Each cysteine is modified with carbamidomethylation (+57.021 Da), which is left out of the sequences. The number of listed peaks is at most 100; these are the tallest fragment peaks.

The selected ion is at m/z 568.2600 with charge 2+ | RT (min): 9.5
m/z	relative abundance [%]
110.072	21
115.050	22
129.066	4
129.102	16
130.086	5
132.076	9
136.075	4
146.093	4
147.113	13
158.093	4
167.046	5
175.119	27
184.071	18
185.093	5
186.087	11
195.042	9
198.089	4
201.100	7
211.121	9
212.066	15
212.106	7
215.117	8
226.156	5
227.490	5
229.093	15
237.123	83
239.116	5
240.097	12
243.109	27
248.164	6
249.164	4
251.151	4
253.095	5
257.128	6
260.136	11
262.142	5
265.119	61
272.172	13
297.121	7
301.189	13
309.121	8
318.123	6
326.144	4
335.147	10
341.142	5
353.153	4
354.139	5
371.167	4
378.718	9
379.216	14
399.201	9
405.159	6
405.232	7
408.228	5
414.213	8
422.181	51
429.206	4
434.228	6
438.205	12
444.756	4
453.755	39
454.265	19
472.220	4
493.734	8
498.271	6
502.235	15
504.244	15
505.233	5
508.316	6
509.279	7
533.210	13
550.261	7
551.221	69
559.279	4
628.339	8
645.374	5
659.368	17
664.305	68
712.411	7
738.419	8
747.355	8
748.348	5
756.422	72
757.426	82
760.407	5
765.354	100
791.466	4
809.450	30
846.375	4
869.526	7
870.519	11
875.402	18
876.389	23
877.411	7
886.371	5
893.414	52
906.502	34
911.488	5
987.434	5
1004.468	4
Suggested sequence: GGQQTLESCR (very high)
Modifications: only the fixed ones
Formula: C43H74N16O18S
Mass error: -2.9 ppm
Bond coverage: 8 of 9
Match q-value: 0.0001
Observed mass: 1134.505 Da
Peak assignments: b(2) at 115.05; y(1)-NH3 at 158.09; y(1) at 175.12; a(3) at 215.12; b(3) at 243.11; y(2)-NH3 at 318.12; y(2) at 335.15; b(4)-H2O at 353.15; b(4)-NH3 at 354.14; b(4) at 371.17; y(3)-NH3 at 405.16; y(3) at 422.18; y(7)-H2O^2 at 438.21; y(8)-H2O^2 at 502.24; y(4)-H2O at 533.21; y(4) at 551.22; y(5) at 664.31; y(6) at 765.35; y(7)-H2O at 875.40; y(7)-NH3 at 876.39; y(7) at 893.41

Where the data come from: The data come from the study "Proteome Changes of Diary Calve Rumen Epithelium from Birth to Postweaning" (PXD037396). The biological source of the sample is Bos taurus. Experimental condition: strain: Holstein; material: rumen epithelium. Digestion protease: trypsin. Instrument used: Q Exactive HF. Fragmentation used: HCD.